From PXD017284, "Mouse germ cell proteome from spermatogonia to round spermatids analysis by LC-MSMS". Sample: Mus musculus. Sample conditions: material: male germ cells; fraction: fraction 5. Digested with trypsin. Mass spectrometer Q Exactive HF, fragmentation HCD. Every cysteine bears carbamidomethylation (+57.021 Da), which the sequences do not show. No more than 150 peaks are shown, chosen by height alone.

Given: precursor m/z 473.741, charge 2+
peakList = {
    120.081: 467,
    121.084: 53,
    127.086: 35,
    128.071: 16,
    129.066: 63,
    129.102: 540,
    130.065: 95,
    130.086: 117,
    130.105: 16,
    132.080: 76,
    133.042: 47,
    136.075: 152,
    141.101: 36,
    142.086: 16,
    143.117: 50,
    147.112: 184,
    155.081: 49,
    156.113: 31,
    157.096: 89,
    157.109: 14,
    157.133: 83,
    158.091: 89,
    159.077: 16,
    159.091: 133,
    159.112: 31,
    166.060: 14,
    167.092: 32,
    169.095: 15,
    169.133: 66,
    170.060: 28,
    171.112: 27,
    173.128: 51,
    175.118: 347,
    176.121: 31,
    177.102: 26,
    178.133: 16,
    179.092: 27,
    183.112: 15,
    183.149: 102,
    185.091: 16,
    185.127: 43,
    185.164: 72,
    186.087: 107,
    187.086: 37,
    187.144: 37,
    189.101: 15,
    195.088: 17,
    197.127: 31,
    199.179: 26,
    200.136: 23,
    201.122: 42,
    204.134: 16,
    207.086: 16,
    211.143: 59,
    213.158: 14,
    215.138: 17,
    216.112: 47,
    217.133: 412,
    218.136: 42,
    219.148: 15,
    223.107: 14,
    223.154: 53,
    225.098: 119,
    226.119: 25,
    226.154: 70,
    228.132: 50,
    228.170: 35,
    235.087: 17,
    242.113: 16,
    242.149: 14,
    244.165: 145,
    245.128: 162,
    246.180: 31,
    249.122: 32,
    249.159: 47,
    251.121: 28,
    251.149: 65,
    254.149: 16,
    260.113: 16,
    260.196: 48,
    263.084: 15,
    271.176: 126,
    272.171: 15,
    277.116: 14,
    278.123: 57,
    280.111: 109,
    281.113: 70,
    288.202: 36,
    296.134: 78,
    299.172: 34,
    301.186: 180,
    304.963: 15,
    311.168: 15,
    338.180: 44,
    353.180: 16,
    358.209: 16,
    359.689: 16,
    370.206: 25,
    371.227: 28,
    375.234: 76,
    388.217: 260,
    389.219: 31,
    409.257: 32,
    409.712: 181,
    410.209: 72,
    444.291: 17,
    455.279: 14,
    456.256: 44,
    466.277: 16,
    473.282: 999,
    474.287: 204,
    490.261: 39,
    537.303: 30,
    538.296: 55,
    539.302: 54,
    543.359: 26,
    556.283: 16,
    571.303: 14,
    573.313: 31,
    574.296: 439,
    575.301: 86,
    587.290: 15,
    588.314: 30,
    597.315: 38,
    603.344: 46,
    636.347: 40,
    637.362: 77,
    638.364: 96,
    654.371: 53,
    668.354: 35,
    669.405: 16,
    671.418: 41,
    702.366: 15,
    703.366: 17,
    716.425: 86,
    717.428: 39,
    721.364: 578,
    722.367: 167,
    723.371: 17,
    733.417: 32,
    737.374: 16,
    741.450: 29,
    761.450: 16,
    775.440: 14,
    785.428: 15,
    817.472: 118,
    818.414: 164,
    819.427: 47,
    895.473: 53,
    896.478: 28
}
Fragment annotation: 147.112 = y1 +K, 244.165 = y2 +P, 301.186 = y3 +G, 388.217 = y4 +S, 574.296 = y5 +W, 721.364 = y6 +F, 818.414 = y7 +P, 409.712 = y7²⁺, 129.066 = b2 +GA, 226.119 = b3 +P, 129.102 = y1-H2O, 130.086 = y1-NH3, 226.154 = y2-H2O, 370.206 = y4-H2O, 556.283 = y5-H2O, 242.113 = internal SGP, 120.081 = imm(F), 159.091 = imm(W), 121.084 = imm(F) M+1, 130.105 = y1-H2O M+1, 389.219 = y4 M+1, 410.209 = y7²⁺ M+1, 575.301 = y5 M+1, 722.367 = y6 M+1, 723.371 = y6 M+2
Putative peptide: GAPFWSGPK (99%)
Chemical formula: C46H63N11O11; Theoretical neutral mass: 945.4709 Da; Bonds covered: 7 of 8; From protein: Ubiquitin-like modifier-activating enzyme 1 (Uba1, Q02053); Species: Mus musculus; Neutral mass: 945.467 Da; Stretches of unproven order: G1-A2